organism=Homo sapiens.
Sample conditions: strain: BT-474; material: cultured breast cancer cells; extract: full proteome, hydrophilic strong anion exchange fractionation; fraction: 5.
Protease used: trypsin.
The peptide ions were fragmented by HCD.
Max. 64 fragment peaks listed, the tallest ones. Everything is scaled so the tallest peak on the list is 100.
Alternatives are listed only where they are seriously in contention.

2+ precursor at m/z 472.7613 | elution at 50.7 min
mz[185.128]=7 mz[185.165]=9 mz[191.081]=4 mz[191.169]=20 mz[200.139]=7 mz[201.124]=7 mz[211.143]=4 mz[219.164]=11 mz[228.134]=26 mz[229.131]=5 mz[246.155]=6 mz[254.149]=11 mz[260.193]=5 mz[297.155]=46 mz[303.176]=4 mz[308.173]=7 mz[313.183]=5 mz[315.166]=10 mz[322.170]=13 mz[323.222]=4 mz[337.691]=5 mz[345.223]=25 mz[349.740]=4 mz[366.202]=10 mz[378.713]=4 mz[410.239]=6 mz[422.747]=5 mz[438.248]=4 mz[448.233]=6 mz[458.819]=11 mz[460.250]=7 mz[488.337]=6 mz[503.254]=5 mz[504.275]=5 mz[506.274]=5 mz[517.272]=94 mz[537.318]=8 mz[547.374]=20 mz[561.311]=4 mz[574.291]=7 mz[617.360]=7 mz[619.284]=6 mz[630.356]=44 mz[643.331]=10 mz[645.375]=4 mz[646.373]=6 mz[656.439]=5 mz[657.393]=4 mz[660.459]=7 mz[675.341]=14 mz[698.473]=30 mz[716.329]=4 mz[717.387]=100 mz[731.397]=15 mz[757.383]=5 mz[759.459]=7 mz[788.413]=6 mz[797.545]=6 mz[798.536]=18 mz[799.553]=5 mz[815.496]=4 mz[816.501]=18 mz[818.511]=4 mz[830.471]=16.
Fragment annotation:
mz,ion
246.155,y2 +AR
345.223,y3 +V
460.250,y4 +D
517.272,y5 +G
630.356,y6 +L
717.387,y7 +S
830.471,y8 +L
228.134,b2 +(+43.01)-AL
315.166,b3 +S
229.131,y2-NH3
297.155,b3-H2O
410.239,b4-H2O
200.139,a2
201.124,LS internal
Possible identities:
1. (+43.01)-ALSLGDVAR (confidence 0.99)
PTMs: carbamylation on the N-terminus
Molecular formula: C39H69N13O14
Monoisotopic mass: 943.5087 Da
Protein's organism: Homo sapiens